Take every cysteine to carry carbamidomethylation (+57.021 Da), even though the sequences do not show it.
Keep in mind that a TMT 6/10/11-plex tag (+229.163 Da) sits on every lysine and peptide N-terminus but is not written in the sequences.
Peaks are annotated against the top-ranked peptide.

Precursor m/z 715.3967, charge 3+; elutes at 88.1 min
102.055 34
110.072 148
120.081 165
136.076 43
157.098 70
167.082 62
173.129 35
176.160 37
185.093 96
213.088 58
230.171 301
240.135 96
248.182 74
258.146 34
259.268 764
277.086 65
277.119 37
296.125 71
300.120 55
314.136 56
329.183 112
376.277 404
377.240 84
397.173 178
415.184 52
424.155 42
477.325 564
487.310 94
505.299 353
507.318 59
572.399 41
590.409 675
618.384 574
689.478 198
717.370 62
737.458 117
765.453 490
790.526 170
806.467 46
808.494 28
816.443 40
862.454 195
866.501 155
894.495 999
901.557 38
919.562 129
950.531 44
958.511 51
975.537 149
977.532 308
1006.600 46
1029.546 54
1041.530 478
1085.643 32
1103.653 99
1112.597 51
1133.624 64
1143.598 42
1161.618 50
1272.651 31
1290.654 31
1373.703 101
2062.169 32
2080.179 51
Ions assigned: 376.277 is y1, 477.325 is y2, 590.409 is y3, 689.478 is y4, 790.526 is y5, 919.562 is y6, 1006.600 is y7, 1103.653 is y8, 377.240 is b1, 505.299 is b2, 618.384 is b3, 765.453 is b4, 894.495 is b5, 1041.530 is b6, 572.399 is y3-H2O, 901.557 is y6-H2O, 1085.643 is y8-H2O, 977.532 is b6-CH4SO, 1161.618 is b8-CH4SO, 1290.654 is b9-CH4SO, 737.458 is a4, 866.501 is a5, 157.098 is int(PS-CO), 167.082 is int(PS-H2O), 185.093 is int(PS), 277.086 is int(EM[+15.9949]), 277.119 is int(FE), 296.125 is int(PSE-H2O), 314.136 is int(PSE), 415.184 is int(PSET), 424.155 is int(FEM[+15.9949]), 102.055 is E immonium, 120.081 is F immonium, 230.171 is tag ion
Potential peptides:
#1 FQLFEM[+15.9949]PSETVLTK: high, 99%
Formula: C93[13C]8H160N18[15N]2O28S
Theoretical neutral mass: 2143.1641 Da
Bonds covered: 13 of 13
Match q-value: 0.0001
Organism: Bacillus subtilis
Neutral mass: 2143.168 Da

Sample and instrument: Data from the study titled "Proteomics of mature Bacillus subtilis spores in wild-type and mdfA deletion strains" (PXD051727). The specimen is from Bacillus subtilis PY79. The sample: strain: PY79; material: mature spores; extract: high pH reversed-phase peptide fraction; fraction: 5. Digestion of the proteins employed trypsin. Data were collected on Orbitrap Fusion.